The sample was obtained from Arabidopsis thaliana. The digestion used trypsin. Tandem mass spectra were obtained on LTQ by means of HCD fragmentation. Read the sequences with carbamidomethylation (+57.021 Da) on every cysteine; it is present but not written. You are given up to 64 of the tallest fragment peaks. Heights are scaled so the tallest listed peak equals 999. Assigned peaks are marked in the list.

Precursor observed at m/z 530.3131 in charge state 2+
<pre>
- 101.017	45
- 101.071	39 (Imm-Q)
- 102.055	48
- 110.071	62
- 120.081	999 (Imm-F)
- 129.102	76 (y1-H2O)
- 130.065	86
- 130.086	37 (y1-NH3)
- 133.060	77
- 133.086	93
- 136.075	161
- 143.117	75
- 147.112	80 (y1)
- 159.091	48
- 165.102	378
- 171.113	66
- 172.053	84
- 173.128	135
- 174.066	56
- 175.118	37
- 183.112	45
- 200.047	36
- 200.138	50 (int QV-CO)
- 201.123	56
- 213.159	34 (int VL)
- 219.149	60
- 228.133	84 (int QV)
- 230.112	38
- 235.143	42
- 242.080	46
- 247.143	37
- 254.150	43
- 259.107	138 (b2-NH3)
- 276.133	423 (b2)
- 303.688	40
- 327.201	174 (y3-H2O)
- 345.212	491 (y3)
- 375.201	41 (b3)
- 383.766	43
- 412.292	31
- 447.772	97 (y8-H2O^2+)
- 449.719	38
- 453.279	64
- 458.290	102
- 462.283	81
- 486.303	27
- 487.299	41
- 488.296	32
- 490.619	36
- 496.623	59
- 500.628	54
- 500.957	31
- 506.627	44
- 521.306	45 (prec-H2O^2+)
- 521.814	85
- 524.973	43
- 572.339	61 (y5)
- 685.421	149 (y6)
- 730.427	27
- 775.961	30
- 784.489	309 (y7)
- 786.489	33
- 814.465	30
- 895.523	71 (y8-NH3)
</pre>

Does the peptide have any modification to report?
No reportable modification.

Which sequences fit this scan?
FQVLNIPTK, probability 0.99